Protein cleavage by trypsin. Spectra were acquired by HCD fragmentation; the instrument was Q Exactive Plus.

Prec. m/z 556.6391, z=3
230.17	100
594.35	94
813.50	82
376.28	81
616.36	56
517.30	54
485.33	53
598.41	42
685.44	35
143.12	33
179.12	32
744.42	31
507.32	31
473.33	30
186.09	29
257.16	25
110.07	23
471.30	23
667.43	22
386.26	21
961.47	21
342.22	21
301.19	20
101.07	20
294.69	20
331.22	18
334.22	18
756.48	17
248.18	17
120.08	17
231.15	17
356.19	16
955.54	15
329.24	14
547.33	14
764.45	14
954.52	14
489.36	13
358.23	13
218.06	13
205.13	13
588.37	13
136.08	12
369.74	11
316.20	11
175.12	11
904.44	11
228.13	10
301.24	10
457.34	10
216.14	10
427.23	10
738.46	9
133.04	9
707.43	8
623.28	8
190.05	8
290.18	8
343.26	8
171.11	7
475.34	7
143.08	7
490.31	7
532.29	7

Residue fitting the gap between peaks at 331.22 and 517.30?
For a gap of 186.08, the match is tryptophan (W), with residue mass 186.08.

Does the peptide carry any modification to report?
Yes, specifically a TMT 6/10/11-plex tag on the N-terminus, carbamidomethylation on C5 and a TMT 6/10/11-plex tag on K10.

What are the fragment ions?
[(376.28, "y1"), (507.32, "y2"), (594.35, "y3"), (707.43, "y4"), (764.45, "y5"), (331.22, "b1"), (517.30, "b2"), (616.36, "b3"), (744.42, "b4"), (904.44, "b5"), (961.47, "b6"), (588.37, "a3"), (101.07, "imm. Q"), (133.04, "imm. C(cam)"), (230.17, "intact tag")]

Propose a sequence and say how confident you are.
[TMT6plex]-TWVQC[Carbamidomethyl]GISMK[TMT6plex]
Certainty: high

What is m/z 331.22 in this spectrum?
Ion: b1. m/z: 331.22. Corresponds to the first residue (T), charge 1+.

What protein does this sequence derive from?
Probable ATP-dependent RNA helicase DDX46 (DDX46, E1BSC0), residues 377 to 386.